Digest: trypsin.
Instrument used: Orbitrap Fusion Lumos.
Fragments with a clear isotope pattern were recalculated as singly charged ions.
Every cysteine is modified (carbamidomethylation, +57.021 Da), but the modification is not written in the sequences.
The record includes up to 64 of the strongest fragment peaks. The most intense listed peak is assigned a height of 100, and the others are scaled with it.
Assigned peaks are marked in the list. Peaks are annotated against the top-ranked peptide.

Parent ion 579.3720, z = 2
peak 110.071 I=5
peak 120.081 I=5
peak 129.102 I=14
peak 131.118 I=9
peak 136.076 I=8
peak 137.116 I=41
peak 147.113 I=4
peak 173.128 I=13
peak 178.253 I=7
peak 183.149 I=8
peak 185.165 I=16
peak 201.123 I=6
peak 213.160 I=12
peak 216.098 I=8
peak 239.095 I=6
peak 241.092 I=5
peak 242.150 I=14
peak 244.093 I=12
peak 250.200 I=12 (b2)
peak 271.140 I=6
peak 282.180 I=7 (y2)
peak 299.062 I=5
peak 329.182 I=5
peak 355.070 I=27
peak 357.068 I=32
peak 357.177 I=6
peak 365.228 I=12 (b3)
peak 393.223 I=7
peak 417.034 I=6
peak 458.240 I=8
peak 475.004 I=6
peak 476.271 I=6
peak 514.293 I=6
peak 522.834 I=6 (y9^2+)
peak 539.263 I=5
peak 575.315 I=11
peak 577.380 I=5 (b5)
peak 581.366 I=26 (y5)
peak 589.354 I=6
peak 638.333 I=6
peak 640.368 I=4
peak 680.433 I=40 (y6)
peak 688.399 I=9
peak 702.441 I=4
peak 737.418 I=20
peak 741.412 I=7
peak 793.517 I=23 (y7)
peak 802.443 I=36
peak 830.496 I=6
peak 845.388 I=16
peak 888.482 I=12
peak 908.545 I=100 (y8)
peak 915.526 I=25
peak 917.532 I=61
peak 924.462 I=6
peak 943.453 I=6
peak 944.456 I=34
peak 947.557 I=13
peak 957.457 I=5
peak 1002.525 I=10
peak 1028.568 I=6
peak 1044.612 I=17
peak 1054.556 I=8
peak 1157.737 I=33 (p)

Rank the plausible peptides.
1. LK[Label:13C(6)15N(2)]DIVSLVPR[Label:13C(6)15N(4)] [99%]

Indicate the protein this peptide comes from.
Fatty acid CoA ligase Acsl3 (ACSL3, O95573), residues 221 to 230.

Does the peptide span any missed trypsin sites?
No, none.